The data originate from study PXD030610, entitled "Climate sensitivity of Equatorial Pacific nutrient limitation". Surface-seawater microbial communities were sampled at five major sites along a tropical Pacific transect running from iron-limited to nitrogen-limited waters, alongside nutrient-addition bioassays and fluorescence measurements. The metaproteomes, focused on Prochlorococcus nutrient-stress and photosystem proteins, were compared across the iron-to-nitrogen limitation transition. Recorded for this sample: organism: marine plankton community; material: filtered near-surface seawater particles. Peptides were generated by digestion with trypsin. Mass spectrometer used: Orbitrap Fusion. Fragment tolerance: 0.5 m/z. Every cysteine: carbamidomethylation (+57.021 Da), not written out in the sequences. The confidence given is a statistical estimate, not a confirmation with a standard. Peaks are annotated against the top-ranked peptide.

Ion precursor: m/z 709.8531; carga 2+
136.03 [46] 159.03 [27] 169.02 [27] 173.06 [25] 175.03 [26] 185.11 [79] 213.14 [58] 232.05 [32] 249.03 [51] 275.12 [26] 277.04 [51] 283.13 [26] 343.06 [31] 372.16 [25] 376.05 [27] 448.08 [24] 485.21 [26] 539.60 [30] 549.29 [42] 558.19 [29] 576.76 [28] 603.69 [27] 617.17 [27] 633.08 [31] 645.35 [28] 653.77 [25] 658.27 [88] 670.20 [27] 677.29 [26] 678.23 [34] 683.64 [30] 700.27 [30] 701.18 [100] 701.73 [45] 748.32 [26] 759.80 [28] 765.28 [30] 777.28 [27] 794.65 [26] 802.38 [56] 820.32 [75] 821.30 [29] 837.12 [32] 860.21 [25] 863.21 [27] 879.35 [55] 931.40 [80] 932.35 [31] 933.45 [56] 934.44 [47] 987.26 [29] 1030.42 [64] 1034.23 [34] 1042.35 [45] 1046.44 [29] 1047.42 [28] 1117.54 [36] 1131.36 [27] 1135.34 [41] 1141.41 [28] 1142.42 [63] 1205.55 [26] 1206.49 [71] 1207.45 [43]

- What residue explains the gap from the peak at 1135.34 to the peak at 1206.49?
  The residue matching the gap of 71.15 is alanine (A), residue mass 71.04.

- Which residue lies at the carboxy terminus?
  Arginine (R)

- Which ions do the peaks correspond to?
  175.03: y1 +R
232.05: y2 +G
448.08: y4 +TD
658.27: y6 +PL
802.38: y8 +GS
931.40: y9 +E
1135.34: y11 +GM(+15.99)
1206.49: y12 +A
603.69: y12^2
653.77: y13^2 +V
213.14: b2 +IV
617.17: b6
185.11: a2
701.18: precursor-18^2
932.35: y9 M+1
1207.45: y12 M+1

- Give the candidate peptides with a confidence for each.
  IVAGM(+15.99)EGSPLTDGR
Match probability: 0.99
Could also be: none close

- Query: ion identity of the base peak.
  It is precursor-18^2 at m/z 701.18: the whole peptide after loss of water.

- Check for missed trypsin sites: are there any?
  Zero missed sites.